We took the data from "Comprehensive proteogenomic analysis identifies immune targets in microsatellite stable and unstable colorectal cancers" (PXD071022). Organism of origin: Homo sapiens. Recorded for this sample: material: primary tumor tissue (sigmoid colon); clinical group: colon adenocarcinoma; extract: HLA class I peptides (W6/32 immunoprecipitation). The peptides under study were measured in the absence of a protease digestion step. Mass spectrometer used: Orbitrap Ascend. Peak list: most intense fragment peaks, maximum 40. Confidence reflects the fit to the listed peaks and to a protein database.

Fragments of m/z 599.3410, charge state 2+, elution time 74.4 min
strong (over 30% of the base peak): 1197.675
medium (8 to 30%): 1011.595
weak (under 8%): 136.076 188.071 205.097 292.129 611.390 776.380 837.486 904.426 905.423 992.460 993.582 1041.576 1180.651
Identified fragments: 205.097 = y1, 1041.576 = y8, 611.390 = b5, 837.486 = b7, 993.582 = b8, 1197.675 = p
First choice: REVILPERW [90%]
Modifications: none
Monoisotopic mass: 1196.6666 Da
Error: +0.7 ppm
Intensity explained: 75%
Bonds covered: 4 of 8
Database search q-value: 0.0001
Protein: Beta-glucuronidase (GUSB, P08236)
Protein positions: 103-111
Taxon: Homo sapiens